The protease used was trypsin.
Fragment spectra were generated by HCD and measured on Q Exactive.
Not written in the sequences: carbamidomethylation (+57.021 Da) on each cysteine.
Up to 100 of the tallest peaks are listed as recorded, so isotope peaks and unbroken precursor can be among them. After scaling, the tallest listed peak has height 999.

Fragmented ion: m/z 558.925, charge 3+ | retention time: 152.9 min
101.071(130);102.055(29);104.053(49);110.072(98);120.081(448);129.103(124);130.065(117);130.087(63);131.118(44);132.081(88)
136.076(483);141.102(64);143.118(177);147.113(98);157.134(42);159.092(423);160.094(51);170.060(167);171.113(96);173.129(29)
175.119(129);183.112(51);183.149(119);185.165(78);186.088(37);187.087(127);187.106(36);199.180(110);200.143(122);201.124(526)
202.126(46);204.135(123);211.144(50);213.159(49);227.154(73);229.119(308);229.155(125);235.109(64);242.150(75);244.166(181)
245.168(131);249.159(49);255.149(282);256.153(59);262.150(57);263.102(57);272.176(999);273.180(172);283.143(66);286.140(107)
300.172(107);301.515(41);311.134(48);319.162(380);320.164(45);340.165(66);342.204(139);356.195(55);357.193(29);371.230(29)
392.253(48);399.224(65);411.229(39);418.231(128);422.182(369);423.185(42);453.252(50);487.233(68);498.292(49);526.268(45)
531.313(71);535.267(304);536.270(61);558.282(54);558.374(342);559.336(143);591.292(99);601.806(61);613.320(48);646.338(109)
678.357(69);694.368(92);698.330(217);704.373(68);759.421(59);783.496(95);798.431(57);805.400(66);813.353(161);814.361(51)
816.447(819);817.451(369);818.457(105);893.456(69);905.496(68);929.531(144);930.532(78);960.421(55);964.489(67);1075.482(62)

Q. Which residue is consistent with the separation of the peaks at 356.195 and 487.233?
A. Subtraction gives 131.038, which matches the residue mass of methionine (M) (131.040).

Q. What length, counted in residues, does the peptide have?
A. 14 residues long.

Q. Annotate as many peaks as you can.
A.
Q immonium	101.071
M immonium	104.053
F immonium	120.081
Y immonium	136.076
a2	143.118
b2	171.113
y1	175.119
y2	262.150
b4	356.195
y3	422.182
y3 isotope	423.185
b5	487.233
y4	535.267
y4 isotope	536.270
y5	698.330
y6	813.353
y6 isotope	814.361
y7	960.421

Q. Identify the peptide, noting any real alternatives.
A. AVQGMLDFDYICSR
Reliability: high
Not ruled out: none in contention

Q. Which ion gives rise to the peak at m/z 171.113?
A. The peak at m/z 171.113 is b2: the first 2 residues (AV), charge 1+.

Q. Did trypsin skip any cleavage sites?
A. Missed sites: 0.